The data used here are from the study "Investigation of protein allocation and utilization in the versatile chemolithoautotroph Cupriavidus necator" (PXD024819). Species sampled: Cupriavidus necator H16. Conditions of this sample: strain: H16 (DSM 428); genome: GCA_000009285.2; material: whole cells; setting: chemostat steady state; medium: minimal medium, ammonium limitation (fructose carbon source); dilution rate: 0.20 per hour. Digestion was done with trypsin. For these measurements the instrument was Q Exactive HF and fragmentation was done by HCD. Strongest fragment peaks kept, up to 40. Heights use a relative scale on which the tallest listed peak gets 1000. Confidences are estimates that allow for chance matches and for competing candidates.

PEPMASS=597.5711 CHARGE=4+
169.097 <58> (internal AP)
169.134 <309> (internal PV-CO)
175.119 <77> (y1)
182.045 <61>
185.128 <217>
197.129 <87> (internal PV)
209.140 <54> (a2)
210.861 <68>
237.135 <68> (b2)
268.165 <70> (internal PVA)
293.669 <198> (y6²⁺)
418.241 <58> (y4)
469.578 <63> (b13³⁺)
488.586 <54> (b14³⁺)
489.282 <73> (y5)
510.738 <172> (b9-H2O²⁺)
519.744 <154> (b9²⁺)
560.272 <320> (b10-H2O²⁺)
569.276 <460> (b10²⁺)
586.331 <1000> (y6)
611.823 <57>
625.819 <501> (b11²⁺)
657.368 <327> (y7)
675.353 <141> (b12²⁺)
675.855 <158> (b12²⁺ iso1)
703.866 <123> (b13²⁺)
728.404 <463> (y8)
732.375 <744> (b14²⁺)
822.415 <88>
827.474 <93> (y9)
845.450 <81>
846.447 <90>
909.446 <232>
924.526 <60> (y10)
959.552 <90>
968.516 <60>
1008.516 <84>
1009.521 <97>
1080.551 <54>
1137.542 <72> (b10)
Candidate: HVRPDNM[Oxidation]ATVIVGGPVAAPATAAR [high, 99%]
PTMs: oxidation on M7
Molecular formula: C102H171N33O31S
Precursor error: +0.6 ppm
Matched intensity: 82%
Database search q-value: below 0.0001
Protein: Insulinase family protein (H16_A0365, Q0KEQ5)
Measured neutral mass: 2386.255 Da
Order not shown by the fragments: H1-V2, R3-T9, T21-A23